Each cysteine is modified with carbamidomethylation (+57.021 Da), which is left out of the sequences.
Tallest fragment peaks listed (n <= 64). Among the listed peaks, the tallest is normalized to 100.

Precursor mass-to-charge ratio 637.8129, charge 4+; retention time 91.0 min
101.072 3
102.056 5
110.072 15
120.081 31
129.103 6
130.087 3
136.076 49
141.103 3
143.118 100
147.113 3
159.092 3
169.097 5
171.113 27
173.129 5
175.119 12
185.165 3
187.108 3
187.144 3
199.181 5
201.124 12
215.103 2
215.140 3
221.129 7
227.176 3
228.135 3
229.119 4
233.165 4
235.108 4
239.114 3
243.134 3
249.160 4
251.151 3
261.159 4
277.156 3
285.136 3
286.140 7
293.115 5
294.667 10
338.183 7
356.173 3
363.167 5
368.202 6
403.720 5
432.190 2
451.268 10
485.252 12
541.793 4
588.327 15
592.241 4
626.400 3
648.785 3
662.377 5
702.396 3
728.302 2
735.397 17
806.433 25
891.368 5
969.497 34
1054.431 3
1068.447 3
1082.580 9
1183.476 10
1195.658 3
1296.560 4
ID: AVDLM(+15.99)THNYYELLYAFHIYR (prob. 99%)
Elemental formula: C120H170N28O32S; Calculated monoisotopic mass: 2547.2257 Da; Error: -1.2 ppm; Taxon: Homo sapiens; Precursor neutral mass: 2547.222 Da; Order taken from the database: A1-V2, L4-E11
What each peak is: y1 at 175.119, y2 at 338.183, y3 at 451.268, y4 at 588.327, y4²⁺ at 294.667, y5 at 735.397, y5²⁺ at 368.202, y6 at 806.433, y6²⁺ at 403.720, y7 at 969.497, y7²⁺ at 485.252, y8 at 1082.580, y8²⁺ at 541.793, y9 at 1195.658, b2 at 171.113, b3 at 286.140, a2 at 143.118, internal VD-CO at 187.108, internal LL-CO at 199.181, internal DL-CO at 201.124, internal VD at 215.103, internal EL-CO at 215.140, internal LL at 227.176, internal DL at 229.119, internal YA at 235.108, internal TH at 239.114, internal EL at 243.134, internal LY-CO at 249.160, internal HI at 251.151, internal LY at 277.156, internal FH at 285.136, internal YE at 293.115, internal AFH at 356.173, imm(E) at 102.056, imm(H) at 110.072, imm(F) at 120.081, imm(Y) at 136.076

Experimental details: Organism(s): Homo sapiens. The study develops a data-independent acquisition workflow for antibody-enriched diGly (ubiquitin remnant) peptides and applies it to TNF signaling and the circadian ubiquitinome in human cell lines. Recorded for this sample: strain: U2OS; material: cells; treatment: MG132 (proteasome inhibitor); dose: 10 µM; time: 4 h; medium: DMEM with 10% fetal bovine serum; extract: diGly (K-ε-GG) antibody enrichment; fraction: pool P1. The digest was prepared with trypsin. Instrument = Q Exactive; fragmentation = HCD.